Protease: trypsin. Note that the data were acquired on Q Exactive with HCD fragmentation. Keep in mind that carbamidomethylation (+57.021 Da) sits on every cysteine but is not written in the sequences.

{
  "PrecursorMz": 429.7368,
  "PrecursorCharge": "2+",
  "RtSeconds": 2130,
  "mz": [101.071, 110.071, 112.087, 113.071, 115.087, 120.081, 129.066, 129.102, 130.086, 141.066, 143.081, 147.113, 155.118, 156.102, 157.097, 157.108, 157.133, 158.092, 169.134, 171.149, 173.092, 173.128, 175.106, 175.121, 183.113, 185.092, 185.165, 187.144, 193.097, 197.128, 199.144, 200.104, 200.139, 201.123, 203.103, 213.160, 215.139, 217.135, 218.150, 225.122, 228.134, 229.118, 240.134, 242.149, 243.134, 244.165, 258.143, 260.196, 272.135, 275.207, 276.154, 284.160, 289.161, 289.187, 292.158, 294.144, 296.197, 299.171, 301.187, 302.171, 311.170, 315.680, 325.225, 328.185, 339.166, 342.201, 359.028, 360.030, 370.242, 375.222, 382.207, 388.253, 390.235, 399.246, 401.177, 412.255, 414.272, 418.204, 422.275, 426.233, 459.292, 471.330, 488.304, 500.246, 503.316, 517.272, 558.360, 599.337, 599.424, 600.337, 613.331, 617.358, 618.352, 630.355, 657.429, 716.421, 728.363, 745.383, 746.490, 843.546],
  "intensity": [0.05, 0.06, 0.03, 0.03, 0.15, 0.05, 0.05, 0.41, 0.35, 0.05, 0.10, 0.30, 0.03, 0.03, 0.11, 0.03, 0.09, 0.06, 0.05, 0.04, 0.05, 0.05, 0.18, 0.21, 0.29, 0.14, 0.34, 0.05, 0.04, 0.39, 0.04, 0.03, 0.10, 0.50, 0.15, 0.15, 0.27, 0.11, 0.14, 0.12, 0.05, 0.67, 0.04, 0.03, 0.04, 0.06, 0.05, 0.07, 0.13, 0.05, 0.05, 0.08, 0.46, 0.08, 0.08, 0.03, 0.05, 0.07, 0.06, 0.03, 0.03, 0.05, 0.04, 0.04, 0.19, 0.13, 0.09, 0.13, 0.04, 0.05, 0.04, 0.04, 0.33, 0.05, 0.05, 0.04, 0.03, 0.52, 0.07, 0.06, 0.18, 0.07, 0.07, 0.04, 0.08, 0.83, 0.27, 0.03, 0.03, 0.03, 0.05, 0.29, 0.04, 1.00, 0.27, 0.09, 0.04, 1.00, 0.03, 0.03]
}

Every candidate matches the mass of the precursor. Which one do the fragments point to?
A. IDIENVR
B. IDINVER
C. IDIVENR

Chosen: C (IDIVENR).

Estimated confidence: near certain, 99%
Fragment ions: 112.087 = Imm-R-NH3; 157.108 = y1-H2O; 158.092 = y1-NH3; 175.121 = y1; 185.165 = internal IV-CO; 201.123 = a2; 213.160 = internal IV; 229.118 = b2; 272.135 = y2-NH3; 289.161 = y2; 315.680 = y5 2+; 328.185 = internal DIV; 342.201 = b3; 401.177 = y3-NH3; 418.204 = y3; 500.246 = y4-NH3; 517.272 = y4; 613.331 = y5-NH3; 630.355 = y5; 728.363 = y6-NH3; 745.383 = y6
Probably co-isolated: ELNITAAK/2 at m/z 430.25, with 147.113 = y1; 218.150 = y2; 243.134 = b2; 289.187 = y3; 390.235 = y4; 503.316 = y5; 617.358 = y6